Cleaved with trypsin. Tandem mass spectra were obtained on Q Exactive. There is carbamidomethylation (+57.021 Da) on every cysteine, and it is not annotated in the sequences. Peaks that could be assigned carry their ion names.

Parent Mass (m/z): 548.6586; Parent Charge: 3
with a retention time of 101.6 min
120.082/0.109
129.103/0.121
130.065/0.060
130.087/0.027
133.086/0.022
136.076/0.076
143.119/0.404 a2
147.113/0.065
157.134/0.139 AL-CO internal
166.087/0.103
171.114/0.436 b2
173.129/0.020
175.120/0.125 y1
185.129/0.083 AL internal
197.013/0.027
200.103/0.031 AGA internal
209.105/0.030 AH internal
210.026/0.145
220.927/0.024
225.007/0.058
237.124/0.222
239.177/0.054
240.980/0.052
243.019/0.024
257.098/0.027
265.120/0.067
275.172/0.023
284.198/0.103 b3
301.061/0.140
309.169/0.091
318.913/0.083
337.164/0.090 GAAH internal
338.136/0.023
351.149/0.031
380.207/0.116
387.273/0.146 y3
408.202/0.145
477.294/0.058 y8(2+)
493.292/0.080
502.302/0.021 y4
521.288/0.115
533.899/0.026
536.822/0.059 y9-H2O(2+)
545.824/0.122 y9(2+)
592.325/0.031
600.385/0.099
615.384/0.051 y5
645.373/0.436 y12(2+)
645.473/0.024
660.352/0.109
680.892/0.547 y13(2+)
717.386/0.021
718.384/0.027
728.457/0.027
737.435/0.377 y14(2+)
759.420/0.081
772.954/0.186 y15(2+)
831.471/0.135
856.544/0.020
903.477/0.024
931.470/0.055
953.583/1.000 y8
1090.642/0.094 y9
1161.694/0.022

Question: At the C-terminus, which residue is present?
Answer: R, that is, arginine.

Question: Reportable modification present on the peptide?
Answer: No, nothing to report.

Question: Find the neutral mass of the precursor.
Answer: It comes to 1642.954 Da, via (m/z − 1.00728) × 3.

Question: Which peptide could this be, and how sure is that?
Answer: VALAGAAHPQILDVIR (99%)

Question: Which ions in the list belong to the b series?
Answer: b2 and b3.

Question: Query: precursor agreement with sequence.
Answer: With a calculated m/z of 548.6579, the error comes to +1.3 ppm.